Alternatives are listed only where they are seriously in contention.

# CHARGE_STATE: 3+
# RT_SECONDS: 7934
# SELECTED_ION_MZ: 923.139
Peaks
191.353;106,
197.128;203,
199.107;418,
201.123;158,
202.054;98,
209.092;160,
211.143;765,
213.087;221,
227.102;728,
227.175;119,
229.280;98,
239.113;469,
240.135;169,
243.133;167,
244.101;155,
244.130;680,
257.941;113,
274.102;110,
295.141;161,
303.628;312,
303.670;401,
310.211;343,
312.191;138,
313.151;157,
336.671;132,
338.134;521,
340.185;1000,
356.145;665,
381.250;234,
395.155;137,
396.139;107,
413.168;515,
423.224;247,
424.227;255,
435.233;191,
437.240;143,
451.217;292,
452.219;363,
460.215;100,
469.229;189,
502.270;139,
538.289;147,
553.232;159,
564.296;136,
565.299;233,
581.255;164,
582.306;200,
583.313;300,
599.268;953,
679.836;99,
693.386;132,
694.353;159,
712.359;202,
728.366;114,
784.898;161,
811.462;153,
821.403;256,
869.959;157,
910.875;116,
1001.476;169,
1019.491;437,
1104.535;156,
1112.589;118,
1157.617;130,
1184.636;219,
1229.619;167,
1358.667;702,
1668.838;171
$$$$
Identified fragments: {"244.130": "y3 +GPA", "599.268": "y6 +PEE", "239.113": "b2 +TH", "435.233": "b4 +PV", "821.403": "b8", "1019.491": "b10 +PT", "1229.619": "b12 +PL", "1358.667": "b13 +E", "679.836": "b13²⁺", "728.366": "b14²⁺ +P", "784.898": "b15²⁺ +L", "869.959": "b17²⁺ +VA", "581.255": "y6-H2O", "1001.476": "b10-H2O", "310.211": "PLV internal", "312.191": "TPL internal", "338.134": "PEE-H2O internal", "340.185": "PLE internal", "356.145": "PEE internal", "381.250": "PLVA internal", "413.168": "PEEG internal", "437.240": "PLEP internal"}
Top candidate: THPVPMGTPTPLEPLVALLGM(+15.99)PEEGPA 90%
Chemical formula: C124H199N29O38S2; Monoisotopic mass: 2766.3972 Da; Explained intensity: 47%; Bonds covered: 11 of 26; Source protein: Zinc finger protein 668 (ZNF668, Q96K58); Residues: 593-619; Taxon: Homo sapiens; Observed mass: 2766.395 Da; Residues whose order the peaks leave open: T1-H2, P3-V4, P5-T8, P9-T10, P11-L12, V16-A17, L18-M21, P22-E24, G25-A27

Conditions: The study covers Caenorhabditis elegans and Homo sapiens. The proteins were cleaved with trypsin. Instrument and fragmentation method: Q Exactive HF, HCD.